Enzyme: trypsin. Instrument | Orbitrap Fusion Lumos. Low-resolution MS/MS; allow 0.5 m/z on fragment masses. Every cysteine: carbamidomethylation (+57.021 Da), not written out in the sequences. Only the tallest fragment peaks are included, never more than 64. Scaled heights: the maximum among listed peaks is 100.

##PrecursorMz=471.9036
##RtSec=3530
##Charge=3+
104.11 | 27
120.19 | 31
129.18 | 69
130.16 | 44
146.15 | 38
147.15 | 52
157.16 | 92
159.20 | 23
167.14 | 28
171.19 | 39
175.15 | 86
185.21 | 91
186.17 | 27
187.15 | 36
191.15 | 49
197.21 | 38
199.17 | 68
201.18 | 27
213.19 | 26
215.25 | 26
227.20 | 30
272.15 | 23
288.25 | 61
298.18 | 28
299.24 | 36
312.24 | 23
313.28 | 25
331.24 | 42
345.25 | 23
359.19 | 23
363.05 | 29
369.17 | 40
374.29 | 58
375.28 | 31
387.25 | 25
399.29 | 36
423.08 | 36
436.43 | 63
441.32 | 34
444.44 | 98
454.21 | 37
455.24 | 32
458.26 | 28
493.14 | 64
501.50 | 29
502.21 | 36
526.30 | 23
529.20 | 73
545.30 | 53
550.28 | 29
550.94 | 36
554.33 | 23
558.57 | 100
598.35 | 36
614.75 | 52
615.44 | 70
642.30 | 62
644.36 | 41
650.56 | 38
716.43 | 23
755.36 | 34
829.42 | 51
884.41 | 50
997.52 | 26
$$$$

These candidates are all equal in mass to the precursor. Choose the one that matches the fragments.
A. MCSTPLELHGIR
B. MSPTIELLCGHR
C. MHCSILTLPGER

B. Matched b and y ions: 6 for A, 11 for B and 5 for C.

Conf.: almost certain, 99%
Matched peaks:
175.15	y1
529.20	y4
642.30	y5
884.41	y7
191.15	a2
369.17	y3
598.35	y10²⁺
755.36	y6
550.28	y9²⁺
298.18	b3-H2O
104.11	imm. M
997.52	y8
312.24	y2